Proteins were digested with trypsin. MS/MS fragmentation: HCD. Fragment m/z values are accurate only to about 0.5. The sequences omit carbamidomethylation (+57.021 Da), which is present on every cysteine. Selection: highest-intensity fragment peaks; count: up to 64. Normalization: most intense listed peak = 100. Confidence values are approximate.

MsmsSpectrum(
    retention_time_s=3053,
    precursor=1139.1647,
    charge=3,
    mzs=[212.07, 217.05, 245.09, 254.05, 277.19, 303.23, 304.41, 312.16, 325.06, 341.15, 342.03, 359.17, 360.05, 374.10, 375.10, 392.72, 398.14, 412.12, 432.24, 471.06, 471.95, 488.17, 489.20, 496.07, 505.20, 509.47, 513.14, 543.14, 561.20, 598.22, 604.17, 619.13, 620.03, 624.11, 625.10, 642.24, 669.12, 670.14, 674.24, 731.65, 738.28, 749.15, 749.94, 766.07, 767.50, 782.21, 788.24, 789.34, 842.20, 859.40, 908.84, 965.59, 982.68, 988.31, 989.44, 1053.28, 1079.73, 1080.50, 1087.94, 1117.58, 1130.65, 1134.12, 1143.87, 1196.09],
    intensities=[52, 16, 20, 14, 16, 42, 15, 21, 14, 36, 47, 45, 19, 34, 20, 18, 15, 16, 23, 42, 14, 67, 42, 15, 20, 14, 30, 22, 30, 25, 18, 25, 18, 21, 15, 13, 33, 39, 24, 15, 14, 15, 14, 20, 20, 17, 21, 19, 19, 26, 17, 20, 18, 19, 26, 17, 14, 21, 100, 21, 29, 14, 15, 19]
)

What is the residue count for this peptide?
30 residues in total.

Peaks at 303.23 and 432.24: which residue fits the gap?
Gap of 129.01 observed, consistent with residue mass 129.04 for glutamate (E).

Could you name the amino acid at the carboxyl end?
Arginine, symbol R.

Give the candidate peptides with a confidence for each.
- NPFEMFFGGSQPNGEDEAESQEEANIEEKR, very high, 99%

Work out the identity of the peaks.
y2 at 303.23, y3 at 432.24, y4 at 561.20, y5 at 674.24, y6 at 788.24, y7 at 859.40, y8 at 988.31, y9 at 1117.58, y19++ at 1087.94, b2 at 212.07, b3 at 359.17, b4 at 488.17, b5 at 619.13, b3-H2O at 341.15, a6 at 738.28